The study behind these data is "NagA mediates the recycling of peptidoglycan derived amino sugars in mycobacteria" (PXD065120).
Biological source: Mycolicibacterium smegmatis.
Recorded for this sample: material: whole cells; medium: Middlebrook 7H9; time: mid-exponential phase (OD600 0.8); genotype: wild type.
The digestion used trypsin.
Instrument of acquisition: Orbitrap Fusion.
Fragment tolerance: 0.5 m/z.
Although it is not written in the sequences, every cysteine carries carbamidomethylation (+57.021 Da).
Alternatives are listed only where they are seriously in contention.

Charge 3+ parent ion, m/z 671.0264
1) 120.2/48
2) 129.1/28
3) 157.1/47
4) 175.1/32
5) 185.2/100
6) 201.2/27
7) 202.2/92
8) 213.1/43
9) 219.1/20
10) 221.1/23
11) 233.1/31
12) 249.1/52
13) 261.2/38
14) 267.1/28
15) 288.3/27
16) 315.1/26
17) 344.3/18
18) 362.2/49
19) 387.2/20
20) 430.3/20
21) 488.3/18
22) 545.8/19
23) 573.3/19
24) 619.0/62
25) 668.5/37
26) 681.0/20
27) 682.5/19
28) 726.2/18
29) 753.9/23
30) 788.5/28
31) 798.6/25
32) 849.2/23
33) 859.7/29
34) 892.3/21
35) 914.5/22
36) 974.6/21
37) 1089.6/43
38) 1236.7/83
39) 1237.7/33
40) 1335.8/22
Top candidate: SNLTFLVFDDASKWVLR [99%]
Chemical formula: C94H143N23O26
Monoisotopic mass: 2010.0575 Da
Precursor mass error: -0.0 ppm
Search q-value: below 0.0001
Protein: Acyl-CoA dehydrogenase FadE36 (fadE36, I7FMQ8)
Location: 37-53
Species: Mycolicibacterium smegmatis
Observed mass: 2010.057 Da
Fragment annotation: 202.2 -> b2; 1236.7 -> y10; 619.0 -> y10++; 120.2 -> Imm-F; 157.1 -> y1-H2O; 1089.6 -> y9; 668.5 -> y11++; 1237.7 -> y10 isotope; 175.1 -> y1; 859.7 -> y7; 788.5 -> y6; 288.3 -> y2; 315.1 -> b3; 798.6 -> y13++; 849.2 -> y14++; 1335.8 -> y11; 974.6 -> y8; 387.2 -> y3; 430.3 -> y7++; 573.3 -> y4; 488.3 -> y8++